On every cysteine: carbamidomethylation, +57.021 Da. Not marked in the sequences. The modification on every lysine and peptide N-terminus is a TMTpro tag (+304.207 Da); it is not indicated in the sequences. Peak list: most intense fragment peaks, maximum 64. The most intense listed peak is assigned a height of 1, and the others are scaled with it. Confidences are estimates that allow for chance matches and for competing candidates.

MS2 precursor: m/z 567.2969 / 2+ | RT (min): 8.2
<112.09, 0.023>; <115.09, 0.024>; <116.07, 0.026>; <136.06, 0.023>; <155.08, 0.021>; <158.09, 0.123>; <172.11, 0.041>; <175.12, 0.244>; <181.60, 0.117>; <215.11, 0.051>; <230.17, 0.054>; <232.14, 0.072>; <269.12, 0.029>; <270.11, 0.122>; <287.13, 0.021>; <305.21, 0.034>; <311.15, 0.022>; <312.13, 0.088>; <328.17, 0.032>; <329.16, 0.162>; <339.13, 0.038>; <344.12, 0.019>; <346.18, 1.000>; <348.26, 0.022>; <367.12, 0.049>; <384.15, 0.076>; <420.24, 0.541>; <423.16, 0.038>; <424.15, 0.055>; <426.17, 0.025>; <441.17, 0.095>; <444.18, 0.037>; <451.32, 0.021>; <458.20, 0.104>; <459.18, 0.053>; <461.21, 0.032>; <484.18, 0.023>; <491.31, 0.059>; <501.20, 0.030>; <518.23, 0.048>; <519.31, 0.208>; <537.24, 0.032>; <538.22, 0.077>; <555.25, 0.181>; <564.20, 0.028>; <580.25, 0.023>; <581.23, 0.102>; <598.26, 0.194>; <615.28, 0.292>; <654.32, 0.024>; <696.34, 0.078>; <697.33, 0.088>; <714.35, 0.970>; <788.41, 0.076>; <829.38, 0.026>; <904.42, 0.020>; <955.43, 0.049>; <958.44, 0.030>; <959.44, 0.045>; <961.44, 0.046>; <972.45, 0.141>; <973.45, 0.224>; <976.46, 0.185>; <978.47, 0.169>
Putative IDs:
1. DVPGDNGR, very high, 99%
Calculated mass: 1132.5797 Da | Bond coverage: 7 of 7 | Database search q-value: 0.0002 | Species: Mus musculus | Measured neutral mass: 1132.579 Da
Marked peaks:
ion	m/z
Imm-R-NH3	112.09
int PG	155.08
y1-NH3	158.09
y1	175.12
y2-NH3	215.11
y2	232.14
int PGD	270.11
intact tag	305.21
y3-H2O	328.17
y3-NH3	329.16
int GDNG	344.12
y3	346.18
int PGDN	384.15
b1	420.24
int PGDNG	441.17
y4-NH3	444.18
y4	461.21
a2	491.31
y5-NH3	501.20
y5	518.23
b2	519.31
y6-NH3	598.26
y6	615.28
y7-H2O	696.34
y7-NH3	697.33
y7	714.35
b5	788.41

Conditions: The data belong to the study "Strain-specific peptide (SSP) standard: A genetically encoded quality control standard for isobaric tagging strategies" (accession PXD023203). This sample is of Mus musculus origin. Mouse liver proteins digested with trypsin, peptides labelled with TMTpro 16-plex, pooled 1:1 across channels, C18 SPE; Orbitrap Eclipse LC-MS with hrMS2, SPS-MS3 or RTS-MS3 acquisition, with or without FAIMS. Proteolysis was carried out with trypsin. Measured on Orbitrap Eclipse (HCD).